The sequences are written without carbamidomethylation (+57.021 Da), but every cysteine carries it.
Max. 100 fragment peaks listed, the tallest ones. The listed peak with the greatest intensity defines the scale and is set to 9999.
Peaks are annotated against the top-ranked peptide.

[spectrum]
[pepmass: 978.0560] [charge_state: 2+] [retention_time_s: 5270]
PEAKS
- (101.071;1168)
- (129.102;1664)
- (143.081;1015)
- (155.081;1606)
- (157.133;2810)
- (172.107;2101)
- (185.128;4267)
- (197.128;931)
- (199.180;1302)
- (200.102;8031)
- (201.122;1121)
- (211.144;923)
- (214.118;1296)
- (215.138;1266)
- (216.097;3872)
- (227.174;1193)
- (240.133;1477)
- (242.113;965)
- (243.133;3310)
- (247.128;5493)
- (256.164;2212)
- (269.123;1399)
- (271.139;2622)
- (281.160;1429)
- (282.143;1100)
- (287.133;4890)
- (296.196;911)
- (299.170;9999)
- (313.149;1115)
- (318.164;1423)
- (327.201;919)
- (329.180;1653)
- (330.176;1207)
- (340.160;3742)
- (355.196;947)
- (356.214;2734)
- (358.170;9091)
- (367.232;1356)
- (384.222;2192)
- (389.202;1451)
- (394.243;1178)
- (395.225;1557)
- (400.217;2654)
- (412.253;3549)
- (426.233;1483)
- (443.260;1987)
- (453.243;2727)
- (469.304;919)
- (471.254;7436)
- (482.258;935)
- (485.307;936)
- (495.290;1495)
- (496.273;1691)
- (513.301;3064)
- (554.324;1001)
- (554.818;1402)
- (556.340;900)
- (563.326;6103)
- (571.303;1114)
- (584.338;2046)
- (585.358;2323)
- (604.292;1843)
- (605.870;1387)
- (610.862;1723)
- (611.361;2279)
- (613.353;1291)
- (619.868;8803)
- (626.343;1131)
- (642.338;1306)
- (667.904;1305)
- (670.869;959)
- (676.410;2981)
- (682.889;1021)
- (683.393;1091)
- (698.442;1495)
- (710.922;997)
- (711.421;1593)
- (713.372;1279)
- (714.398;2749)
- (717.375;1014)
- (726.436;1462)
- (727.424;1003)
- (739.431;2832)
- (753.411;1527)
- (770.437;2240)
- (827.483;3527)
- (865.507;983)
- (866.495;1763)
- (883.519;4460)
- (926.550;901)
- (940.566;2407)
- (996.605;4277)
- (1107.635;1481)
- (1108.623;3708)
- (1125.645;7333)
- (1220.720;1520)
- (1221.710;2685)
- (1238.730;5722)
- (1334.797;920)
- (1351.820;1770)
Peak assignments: 247.13 [y2], 318.16 [y3], 389.20 [y4], 604.29 [y7], 717.38 [y8], 200.10 [b2], 299.17 [b3], 412.25 [b4], 513.30 [b5], 770.44 [b7], 883.52 [b8], 996.61 [b9], 1125.65 [b10], 563.33 [b10 2+], 1238.73 [b11], 619.87 [b11 2+], 1351.82 [b12], 676.41 [b12 2+], 281.16 [b3-H2O], 282.14 [b3-NH3], 394.24 [b4-H2O], 395.23 [b4-NH3], 495.29 [b5-H2O], 496.27 [b5-NH3], 753.41 [b7-NH3], 865.51 [b8-H2O], 866.50 [b8-NH3], 1107.64 [b10-H2O], 1108.62 [b10-NH3], 554.32 [b10-H2O 2+], 554.82 [b10-NH3 2+], 1220.72 [b11-H2O], 1221.71 [b11-NH3], 610.86 [b11-H2O 2+], 611.36 [b11-NH3 2+], 1334.80 [b12-NH3], 710.92 [b13-H2O 2+], 739.43 [b14-H2O 2+], 101.07 [a1], 172.11 [a2], 485.31 [a5], 143.08 [internal AA], 157.13 [internal AL-CO], 185.13 [internal AL], 197.13 [internal IT-H2O], 199.18 [internal LI-CO], 201.12 [internal IS], 214.12 [internal AAA], 215.14 [internal IT], 216.10 [internal SGA], 227.17 [internal LI], 243.13 [internal EL], 256.16 [internal AAL], 271.14 [internal GAAA], 287.13 [internal SGAA], 327.20 [internal AAAL], 329.18 [internal ISGA], 356.21 [internal ELI], 711.42 [b13-H2O 2+ iso1]
Potential peptides:
#1 QAVITKELIEIISGAAALD (prob. 99%)
PTMs: none; Chemical formula: C87H151N21O29; Calculated mass: 1954.0987 Da; Matched intensity: 67%; Bond coverage: 13 of 18; Organism: Homo sapiens; Measured neutral mass: 1954.097 Da

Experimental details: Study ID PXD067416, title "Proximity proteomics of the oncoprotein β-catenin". Sample from Homo sapiens. Sample details: strain: HEK293T; material: cells, streptavidin pull-down of biotinylated proteins; treatment: biotin; dose: 500 µM biotin; time: 3 h biotin labelling; medium: DMEM with 10% fetal bovine serum. The enzyme used for digestion was trypsin. The spectra come from LTQ Orbitrap Velos, and fragmentation was by HCD.